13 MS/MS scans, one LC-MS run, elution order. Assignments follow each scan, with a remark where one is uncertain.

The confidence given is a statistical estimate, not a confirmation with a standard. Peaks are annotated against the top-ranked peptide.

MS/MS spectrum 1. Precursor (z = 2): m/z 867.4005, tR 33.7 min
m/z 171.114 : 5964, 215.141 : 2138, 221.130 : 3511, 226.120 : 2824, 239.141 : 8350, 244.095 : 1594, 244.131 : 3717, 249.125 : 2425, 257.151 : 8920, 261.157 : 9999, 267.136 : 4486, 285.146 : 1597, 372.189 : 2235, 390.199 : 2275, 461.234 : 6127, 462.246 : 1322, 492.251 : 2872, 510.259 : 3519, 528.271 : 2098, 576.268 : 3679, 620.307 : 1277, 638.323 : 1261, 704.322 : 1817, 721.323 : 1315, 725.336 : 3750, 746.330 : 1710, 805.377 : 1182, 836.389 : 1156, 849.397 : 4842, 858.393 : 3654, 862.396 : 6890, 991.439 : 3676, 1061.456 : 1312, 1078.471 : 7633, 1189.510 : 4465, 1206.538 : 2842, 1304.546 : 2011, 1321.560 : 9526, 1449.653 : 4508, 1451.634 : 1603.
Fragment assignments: 261.157 = y2, 1321.560 = y12, 257.151 = a2, 1078.471 = y10, 862.396 = y8, 461.234 = y4, 1449.653 = y13, 267.136 = b2-H2O, 1189.510 = y11-NH3, 725.336 = y13²⁺, 244.131 = y2-NH3, 576.268 = y5, 991.439 = y9, 858.393 = precursor-H2O²⁺, 510.259 = b4-H2O, 1206.538 = y11, 390.199 = y3, 372.189 = y3-H2O, 528.271 = b4, 1304.546 = y12-NH3, 704.322 = y6, 285.146 = b2, 244.095 = int DQ, 1061.456 = y10-NH3, 638.323 = b5-H2O, 805.377 = y7
Best candidate: (ac)-EIKDQSEGTQDAENK - more likely than not

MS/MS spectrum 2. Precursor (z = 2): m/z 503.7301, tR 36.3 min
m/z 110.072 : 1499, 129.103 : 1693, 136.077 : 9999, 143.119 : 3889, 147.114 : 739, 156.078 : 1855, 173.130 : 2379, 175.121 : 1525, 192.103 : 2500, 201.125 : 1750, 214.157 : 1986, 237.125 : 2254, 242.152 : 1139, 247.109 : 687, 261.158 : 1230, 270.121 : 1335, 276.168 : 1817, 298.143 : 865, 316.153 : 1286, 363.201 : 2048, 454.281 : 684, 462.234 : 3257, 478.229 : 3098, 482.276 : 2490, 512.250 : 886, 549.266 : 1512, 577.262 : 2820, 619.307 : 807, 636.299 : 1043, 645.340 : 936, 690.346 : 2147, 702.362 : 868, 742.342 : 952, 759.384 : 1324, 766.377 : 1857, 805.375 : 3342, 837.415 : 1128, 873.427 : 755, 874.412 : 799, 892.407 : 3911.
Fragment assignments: 136.077 = imm. Y, 237.125 = a2, 156.078 = y1, 110.072 = imm. H, 270.121 = y2, 742.342 = y6, 512.250 = y4, 247.109 = b2-H2O
Best candidate: YTTELENH - more likely than not

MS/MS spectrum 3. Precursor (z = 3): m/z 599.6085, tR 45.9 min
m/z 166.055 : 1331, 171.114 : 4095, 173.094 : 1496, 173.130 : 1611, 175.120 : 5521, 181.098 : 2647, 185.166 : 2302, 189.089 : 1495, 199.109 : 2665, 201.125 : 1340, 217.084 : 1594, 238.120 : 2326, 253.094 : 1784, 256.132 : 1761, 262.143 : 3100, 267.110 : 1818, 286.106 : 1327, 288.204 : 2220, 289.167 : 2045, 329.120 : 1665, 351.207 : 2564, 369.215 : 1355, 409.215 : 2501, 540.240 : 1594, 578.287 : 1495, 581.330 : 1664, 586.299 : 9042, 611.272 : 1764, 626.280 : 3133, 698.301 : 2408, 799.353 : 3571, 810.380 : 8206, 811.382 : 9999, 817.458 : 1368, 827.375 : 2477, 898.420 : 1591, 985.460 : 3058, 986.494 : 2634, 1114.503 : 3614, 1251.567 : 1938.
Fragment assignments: 811.382 = b8, 1114.503 = y10, 799.353 = y7, 626.280 = y11²⁺, 262.143 = y2, 985.460 = y9, 409.215 = y3, 827.375 = y15²⁺, 698.301 = y6, 1251.567 = y11, 611.272 = y5, 898.420 = y8
Best candidate: AASESVHESVTSSDFDK picked at isotope +1 - almost certain
Elemental formula: C74H114N20O32 | Cleavages seen: 10 of 16

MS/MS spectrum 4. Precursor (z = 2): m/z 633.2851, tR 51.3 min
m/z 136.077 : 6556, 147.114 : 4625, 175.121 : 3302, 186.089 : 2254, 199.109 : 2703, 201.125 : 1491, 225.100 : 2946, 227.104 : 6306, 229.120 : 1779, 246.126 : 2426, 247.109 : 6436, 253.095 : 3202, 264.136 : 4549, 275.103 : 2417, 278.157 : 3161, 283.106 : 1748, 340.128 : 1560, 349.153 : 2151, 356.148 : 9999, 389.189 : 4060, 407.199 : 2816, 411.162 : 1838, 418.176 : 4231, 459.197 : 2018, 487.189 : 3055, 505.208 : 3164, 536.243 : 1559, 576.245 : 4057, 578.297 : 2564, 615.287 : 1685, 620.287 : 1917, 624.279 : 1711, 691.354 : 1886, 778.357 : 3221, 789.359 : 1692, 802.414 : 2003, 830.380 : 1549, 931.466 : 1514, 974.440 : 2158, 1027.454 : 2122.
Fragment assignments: 136.077 = imm. Y, 264.136 = a2, 418.176 = y3, 576.245 = y5, 505.208 = y4, 275.103 = b2-NH3, 974.440 = y9, 349.153 = b3, 624.279 = precursor-H2O²⁺, 789.359 = y7, 340.128 = int SHD, 830.380 = b8-H2O
Best candidate: QYGQNVASHDF - almost certain
Elemental formula: C55H76N16O19 | Cleavages seen: 6 of 10

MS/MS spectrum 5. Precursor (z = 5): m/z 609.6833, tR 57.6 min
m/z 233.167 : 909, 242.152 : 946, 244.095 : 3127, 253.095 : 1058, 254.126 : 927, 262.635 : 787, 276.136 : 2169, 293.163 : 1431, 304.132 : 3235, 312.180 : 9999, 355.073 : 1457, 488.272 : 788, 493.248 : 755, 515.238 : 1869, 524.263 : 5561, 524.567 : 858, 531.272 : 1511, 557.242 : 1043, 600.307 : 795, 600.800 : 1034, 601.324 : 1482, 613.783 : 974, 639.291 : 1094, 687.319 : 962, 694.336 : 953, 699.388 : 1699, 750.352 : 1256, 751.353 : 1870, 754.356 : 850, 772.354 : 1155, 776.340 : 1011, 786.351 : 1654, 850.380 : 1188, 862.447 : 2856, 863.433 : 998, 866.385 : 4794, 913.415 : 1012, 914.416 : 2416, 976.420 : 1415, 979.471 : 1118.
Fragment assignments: 312.180 = y2, 524.263 = y4, 866.385 = b7, 751.353 = b6, 786.351 = b13²⁺, 531.272 = b4, 979.471 = b8, 639.291 = y5, 253.095 = int HD, 557.242 = y9²⁺, 613.783 = y10²⁺, 687.319 = y11²⁺, 694.336 = b5, 254.126 = b2-NH3, 524.567 = b13³⁺, 262.635 = y4²⁺
Best candidate: NRPYYGDLHNM(ox)GHVFISYSHDPDHR picked at isotope +1 - more likely than not; or NRPYYGDLHNMGH(ox)VFISYSHDPDHR picked at isotope +1 - less likely; or NRPYYGDLH(ox)NMGHVFISYSHDPDHR picked at isotope +1 - less likely

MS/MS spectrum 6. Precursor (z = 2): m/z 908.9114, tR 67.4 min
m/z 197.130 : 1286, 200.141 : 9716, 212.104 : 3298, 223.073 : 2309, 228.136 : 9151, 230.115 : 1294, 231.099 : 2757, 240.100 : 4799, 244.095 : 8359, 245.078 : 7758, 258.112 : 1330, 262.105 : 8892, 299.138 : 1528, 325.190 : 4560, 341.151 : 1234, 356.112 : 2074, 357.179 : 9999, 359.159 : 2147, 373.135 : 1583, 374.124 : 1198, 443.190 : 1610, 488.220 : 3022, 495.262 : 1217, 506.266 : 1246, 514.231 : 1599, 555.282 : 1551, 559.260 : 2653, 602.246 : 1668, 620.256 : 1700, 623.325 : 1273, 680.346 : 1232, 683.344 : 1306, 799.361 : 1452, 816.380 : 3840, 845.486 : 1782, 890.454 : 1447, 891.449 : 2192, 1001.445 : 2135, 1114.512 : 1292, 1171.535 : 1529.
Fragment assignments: 357.179 = b3, 200.141 = a2, 228.136 = b2, 262.105 = y2, 244.095 = y2-H2O, 245.078 = y2-NH3, 240.100 = int EQ-H2O, 325.190 = int PVQ, 816.380 = y7, 212.104 = int PN, 488.220 = b4, 231.099 = int TE, 559.260 = b5, 359.159 = int QTE, 1001.445 = b10, 620.256 = y5, 602.246 = y5-H2O, 373.135 = y3-H2O, 555.282 = int PVQTE, 1171.535 = y11, 299.138 = int PNS, 799.361 = y7-NH3, 258.112 = int EQ, 683.344 = int PVQTEQ, 230.115 = int QT, 1114.512 = y10, 197.130 = int PV, 341.151 = int QTE-H2O, 495.262 = int PNSPV, 374.124 = y3-NH3
Best candidate: NIEMASGPNSPVQTEQD - almost certain
Elemental formula: C73H117N21O31S | Cleavages seen: 9 of 16

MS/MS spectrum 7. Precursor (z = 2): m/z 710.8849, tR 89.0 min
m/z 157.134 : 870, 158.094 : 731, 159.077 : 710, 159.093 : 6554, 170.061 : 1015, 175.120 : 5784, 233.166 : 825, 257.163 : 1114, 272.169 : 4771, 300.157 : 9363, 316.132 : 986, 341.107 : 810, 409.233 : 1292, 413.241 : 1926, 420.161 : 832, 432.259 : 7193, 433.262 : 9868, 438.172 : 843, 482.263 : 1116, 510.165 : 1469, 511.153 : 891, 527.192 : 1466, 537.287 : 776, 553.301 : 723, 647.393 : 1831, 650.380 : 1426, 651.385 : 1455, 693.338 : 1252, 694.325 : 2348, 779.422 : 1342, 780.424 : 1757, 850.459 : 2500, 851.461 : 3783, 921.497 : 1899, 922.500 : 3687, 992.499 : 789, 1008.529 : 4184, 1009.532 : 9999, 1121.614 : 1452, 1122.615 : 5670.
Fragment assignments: 300.157 = b3, 175.120 = y1, 1008.529 = y9, 850.459 = y7, 413.241 = b4, 921.497 = y8, 1121.614 = y10, 650.380 = y5, 779.422 = y6, 409.233 = y3, 482.263 = b5-H2O, 158.094 = y1-NH3, 553.301 = b6-H2O, 159.077 = a2
Best candidate: (fo)-SAILSAAELQHPR - about even; or S(fo)AILSAAELQHPR - less likely

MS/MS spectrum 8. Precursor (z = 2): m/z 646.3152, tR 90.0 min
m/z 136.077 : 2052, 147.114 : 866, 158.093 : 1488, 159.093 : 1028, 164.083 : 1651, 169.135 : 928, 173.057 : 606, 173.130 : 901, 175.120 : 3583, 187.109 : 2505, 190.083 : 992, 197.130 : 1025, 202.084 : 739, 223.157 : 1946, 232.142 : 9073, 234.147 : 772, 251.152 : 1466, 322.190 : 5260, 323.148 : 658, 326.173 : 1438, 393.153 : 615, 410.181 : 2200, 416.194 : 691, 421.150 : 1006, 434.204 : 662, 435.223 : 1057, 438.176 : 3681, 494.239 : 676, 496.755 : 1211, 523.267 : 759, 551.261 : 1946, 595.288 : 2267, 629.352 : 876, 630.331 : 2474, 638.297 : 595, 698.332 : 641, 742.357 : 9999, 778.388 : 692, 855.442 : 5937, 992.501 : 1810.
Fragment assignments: 742.357 = y6, 232.142 = y2, 855.442 = y7, 175.120 = y1, 595.288 = y5, 223.157 = int HI-CO, 992.501 = y8, 158.093 = y1-NH3, 251.152 = int HI, 496.755 = y8²⁺, 494.239 = y4, 323.148 = int GQH, 173.057 = int DG
Best candidate: NGQHIFTFDGR - almost certain
Elemental formula: C57H82N18O17 | Cleavages seen: 7 of 10

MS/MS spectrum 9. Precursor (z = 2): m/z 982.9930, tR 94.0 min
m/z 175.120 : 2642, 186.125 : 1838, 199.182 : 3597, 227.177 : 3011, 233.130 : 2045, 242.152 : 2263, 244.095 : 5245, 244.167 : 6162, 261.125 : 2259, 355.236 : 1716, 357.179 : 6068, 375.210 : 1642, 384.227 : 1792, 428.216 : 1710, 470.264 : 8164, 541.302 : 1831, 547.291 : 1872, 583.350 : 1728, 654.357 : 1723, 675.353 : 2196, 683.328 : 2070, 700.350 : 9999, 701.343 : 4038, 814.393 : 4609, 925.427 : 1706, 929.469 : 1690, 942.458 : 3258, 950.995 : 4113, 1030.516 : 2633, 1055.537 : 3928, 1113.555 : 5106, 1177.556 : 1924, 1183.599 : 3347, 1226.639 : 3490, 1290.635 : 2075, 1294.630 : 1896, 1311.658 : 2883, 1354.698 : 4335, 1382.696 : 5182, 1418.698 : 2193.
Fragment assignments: 1113.555 = y9-CH4SO, 1354.698 = y11-CH4SO, 950.995 = precursor-CH4SO²⁺, 701.343 = y11-NH3²⁺, 1226.639 = y10-CH4SO, 1311.658 = b10, 175.120 = y1, 1030.516 = y8, 261.125 = b2, 675.353 = b5, 1418.698 = y11, 1290.635 = y10, 233.130 = a2, 1177.556 = y9, 1294.630 = b10-NH3, 547.291 = b4, 384.227 = int PTK(cam), 929.469 = y7
Best candidate: YPTK(cam)QIM(ox)TQFFNFAR - more likely than not

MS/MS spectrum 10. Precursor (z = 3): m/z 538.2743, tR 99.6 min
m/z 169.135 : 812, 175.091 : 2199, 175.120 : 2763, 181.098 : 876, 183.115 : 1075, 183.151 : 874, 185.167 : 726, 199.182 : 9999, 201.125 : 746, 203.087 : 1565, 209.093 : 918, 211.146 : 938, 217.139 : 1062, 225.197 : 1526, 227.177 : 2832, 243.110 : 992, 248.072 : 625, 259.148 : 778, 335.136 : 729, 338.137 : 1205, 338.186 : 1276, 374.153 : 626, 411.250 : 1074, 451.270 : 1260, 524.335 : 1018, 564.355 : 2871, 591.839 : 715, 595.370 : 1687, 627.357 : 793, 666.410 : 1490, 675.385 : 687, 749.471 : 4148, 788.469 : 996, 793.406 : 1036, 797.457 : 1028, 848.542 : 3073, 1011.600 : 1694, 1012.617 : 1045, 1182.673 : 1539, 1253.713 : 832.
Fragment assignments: 175.120 = y1, 595.370 = y5, 666.410 = y6, 338.137 = b3-H2O, 411.250 = y3, 797.457 = y7, 524.335 = y4, 209.093 = b2-H2O
Best candidate: EPEVLSC(cam)MAAIVHR picked at isotope +1 - highly likely
Elemental formula: C68H114N20O21S2 | Cleavages seen: 6 of 13

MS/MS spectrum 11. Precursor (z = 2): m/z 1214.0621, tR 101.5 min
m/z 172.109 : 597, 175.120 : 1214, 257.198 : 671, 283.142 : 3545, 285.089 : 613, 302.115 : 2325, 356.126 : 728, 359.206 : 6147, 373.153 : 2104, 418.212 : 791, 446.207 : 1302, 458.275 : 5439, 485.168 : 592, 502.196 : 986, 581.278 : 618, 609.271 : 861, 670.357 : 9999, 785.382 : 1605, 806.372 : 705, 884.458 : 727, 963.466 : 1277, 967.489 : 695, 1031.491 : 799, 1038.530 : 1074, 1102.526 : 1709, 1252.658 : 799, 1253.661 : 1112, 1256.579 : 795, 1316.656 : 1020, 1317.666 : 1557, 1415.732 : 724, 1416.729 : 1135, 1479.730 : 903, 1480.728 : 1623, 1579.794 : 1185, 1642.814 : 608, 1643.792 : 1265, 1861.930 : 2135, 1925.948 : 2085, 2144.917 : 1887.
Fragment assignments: 670.357 = y6, 359.206 = y3, 458.275 = y4, 283.142 = int PGQ, 302.115 = b2, 373.153 = b3, 1102.526 = y10, 1480.728 = y13 iso1, 785.382 = y7, 1317.666 = y12 iso1, 446.207 = int PGQY, 175.120 = y1, 1416.729 = y13-CH4SO iso1, 1253.661 = y12-CH4SO iso1, 1038.530 = y10-CH4SO, 1316.656 = y12, 502.196 = b4, 1479.730 = y13, 609.271 = int PGQYY, 1031.491 = y9, 1252.658 = y12-CH4SO, 884.458 = y8, 1415.732 = y13-CH4SO, 967.489 = y9-CH4SO
Best candidate: WDAEPGQYYTLAM(ox)VDPDVPSR picked at isotope +1 - highly likely
Elemental formula: C108H156N26O36S | Cleavages seen: 13 of 20

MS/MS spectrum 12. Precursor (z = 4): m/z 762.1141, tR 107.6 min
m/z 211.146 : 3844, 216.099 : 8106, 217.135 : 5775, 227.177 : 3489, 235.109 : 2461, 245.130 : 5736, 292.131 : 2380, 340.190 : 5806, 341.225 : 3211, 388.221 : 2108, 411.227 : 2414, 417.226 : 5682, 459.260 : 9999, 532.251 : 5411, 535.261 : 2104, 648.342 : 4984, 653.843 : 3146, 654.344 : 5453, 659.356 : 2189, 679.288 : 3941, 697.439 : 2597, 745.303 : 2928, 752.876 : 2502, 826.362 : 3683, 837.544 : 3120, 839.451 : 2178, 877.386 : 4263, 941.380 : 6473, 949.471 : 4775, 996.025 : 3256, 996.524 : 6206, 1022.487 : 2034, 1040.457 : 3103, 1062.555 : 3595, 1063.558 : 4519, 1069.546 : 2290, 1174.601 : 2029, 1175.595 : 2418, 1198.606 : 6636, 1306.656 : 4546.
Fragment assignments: 1198.606 = b10, 941.380 = y7, 340.190 = int EPL, 417.226 = y3, 532.251 = y4, 648.342 = b11²⁺, 877.386 = y7-CH4SO, 679.288 = y5, 826.362 = y6, 227.177 = b2, 341.225 = b3, 1040.457 = y8, 411.227 = int PLEA, 1069.546 = b9
Best candidate: LLNIKNDEEEPLEASFYVDFM(ox)N(deam)NQR - highly likely
Elemental formula: C133H201N33O47S | Cleavages seen: 11 of 24

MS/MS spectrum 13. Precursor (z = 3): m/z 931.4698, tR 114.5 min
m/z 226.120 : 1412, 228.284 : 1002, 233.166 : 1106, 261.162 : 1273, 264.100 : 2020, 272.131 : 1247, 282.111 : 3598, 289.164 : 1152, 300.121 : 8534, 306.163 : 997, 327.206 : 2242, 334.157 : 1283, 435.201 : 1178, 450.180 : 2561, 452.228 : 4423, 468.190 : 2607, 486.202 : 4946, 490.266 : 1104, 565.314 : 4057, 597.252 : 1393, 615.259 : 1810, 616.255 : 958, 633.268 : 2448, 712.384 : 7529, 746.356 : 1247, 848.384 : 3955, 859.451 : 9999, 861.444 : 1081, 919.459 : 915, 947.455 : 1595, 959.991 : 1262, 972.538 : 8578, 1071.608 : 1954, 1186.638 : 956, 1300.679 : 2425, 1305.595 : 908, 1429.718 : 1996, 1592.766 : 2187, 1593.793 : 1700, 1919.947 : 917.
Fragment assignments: 859.451 = y6, 972.538 = y7, 300.121 = b2, 712.384 = y5, 486.202 = b3, 452.228 = y3, 565.314 = y4, 282.111 = b2-H2O, 468.190 = b3-H2O, 633.268 = b4, 1300.679 = y10, 327.206 = int PTK, 1429.718 = y11, 1071.608 = y8, 615.259 = b4-H2O, 226.120 = int QP, 334.157 = int WF, 261.162 = int FL, 959.991 = y15²⁺, 746.356 = b5, 435.201 = y3-NH3, 289.164 = y2, 233.166 = int FL-CO, 490.266 = int PTKY, 306.163 = int WF-CO, 1186.638 = y9
Best candidate: (ac)-EQWFLQPTKYENDVLFFIYNR - highly likely
Elemental formula: C134H186N30O36 | Cleavages seen: 15 of 20

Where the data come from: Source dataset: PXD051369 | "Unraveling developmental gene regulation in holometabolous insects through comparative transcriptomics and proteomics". Sample organism: Bombyx mori. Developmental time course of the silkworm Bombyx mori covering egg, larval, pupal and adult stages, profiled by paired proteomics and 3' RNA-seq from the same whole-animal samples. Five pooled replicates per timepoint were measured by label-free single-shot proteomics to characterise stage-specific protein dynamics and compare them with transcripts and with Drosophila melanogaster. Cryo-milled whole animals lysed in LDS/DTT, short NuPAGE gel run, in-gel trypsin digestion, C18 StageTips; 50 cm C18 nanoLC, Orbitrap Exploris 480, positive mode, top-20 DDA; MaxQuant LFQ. The sample: material: whole animal; time: egg, freshly laid (white); stage: egg. Digest: trypsin. Acquired on Orbitrap Exploris 480 with HCD.